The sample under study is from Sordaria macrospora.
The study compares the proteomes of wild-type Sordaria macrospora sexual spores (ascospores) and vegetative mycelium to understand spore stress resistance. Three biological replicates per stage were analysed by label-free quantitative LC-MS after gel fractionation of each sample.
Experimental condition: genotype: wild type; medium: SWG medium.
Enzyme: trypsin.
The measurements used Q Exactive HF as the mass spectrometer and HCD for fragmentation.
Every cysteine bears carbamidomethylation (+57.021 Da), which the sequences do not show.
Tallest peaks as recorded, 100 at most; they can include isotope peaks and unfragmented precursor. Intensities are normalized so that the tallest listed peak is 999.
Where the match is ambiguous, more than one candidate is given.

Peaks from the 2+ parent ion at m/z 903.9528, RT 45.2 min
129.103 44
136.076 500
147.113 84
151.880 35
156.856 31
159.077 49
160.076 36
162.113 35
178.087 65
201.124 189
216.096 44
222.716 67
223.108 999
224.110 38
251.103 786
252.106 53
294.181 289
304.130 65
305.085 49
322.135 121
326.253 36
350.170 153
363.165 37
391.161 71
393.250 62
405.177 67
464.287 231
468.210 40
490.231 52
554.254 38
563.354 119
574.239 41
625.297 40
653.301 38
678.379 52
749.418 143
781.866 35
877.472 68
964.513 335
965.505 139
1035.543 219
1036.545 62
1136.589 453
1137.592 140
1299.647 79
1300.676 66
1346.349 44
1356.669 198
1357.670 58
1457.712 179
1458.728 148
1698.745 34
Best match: SYVTGYTASQADVAVFK (confident)
PTMs: none; Chemical formula: C82H123N19O27; Calculated mass: 1805.8836 Da; Precursor error: +4.1 ppm; Intensity explained: 83%; Cleavages seen: 15 of 16; Taxon: Sordaria macrospora; Stretches of unproven order: S1-Y2
Fragment ions: y1-H2O+ = 129.10, imm Y = 136.08, y1+ = 147.11, int TG = 159.08, int VT = 201.12, int SQ = 216.10, a2+ = 223.11, a2+ M+1 = 224.11, b2+ = 251.10, b2+ M+1 = 252.11, y2+ = 294.18, b3+ = 350.17, y3+ = 393.25, y4+ = 464.29, b5-H2O+ = 490.23, y5+ = 563.35, b6-H2O+ = 653.30, y6+ = 678.38, y7+ = 749.42, y8+ = 877.47, y9+ = 964.51, y10+ = 1035.54, y10+ M+1 = 1036.55, y11+ = 1136.59, y11+ M+1 = 1137.59, y12+ = 1299.65, y13+ = 1356.67, y13+ M+1 = 1357.67, y14+ = 1457.71, y14+ M+1 = 1458.73